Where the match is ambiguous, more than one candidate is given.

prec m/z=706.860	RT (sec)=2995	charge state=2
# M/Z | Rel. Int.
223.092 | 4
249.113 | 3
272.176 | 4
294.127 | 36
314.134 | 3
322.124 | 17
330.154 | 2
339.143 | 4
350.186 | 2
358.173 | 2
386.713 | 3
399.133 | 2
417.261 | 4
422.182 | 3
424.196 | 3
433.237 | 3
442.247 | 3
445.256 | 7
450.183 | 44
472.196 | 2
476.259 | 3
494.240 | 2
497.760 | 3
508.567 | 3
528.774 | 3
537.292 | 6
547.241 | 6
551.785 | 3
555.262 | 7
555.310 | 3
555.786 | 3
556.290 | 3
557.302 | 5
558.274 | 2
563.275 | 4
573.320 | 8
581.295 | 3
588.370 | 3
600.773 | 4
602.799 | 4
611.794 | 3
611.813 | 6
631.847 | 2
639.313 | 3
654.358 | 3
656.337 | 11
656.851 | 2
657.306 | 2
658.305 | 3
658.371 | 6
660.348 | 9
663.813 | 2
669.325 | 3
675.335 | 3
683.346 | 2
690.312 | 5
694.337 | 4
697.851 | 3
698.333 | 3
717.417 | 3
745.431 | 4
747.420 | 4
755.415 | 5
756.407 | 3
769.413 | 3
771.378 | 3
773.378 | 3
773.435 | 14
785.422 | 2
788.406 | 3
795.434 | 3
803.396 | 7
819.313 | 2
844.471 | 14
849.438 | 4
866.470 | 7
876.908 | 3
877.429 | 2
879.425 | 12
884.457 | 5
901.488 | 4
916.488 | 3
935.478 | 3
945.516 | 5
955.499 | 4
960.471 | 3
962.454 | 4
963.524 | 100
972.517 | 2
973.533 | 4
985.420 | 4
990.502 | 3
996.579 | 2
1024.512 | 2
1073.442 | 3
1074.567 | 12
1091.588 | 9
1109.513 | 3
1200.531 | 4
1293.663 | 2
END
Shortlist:
1. C[Propionamide]FQPPIHQSLAT, probability 0.99
Modifications: propionamide on C1; Formula: C63H97N17O18S; Calculated mass: 1411.6918 Da; Explained intensity: 53%; Bond coverage: 8 of 11; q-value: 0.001; Protein: Cytoplasmic FMR1-interacting protein 2 (CYFIP2, Q96F07); Taxon: Homo sapiens; Measured neutral mass: 1411.705 Da; Specificity: one end was not made by the enzyme; Order not fixed by the main ion series: C1-F2, H7-S9
Fragment assignments:
963.524 y9
450.183 b3
294.127 a2
322.124 b2
1074.567 y10-NH3
656.337 y6
660.348 internal-PPIHQS
1091.588 y10
555.262 b9^2
866.470 y8
445.256 internal-PPIH
611.813 b10^2
547.241 b4
537.292 y10-H2O^2
945.516 y9-H2O
602.799 b10-H2O^2
849.438 y8-NH3
476.259 internal-PIHQ
639.313 y6-NH3
769.413 y7
422.182 a3
698.333 prec-NH3^2
1109.513 b9
697.851 prec-H2O^2
1293.663 b11

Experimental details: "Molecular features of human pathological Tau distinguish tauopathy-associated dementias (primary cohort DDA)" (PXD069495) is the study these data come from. The biological source of the sample is Homo sapiens. Conditions of this sample: material: cerebral cortex; clinical group: chronic traumatic encephalopathy; extract: sarkosyl-insoluble fraction. Digestion: trypsin. MS/MS acquired on timsTOF Pro.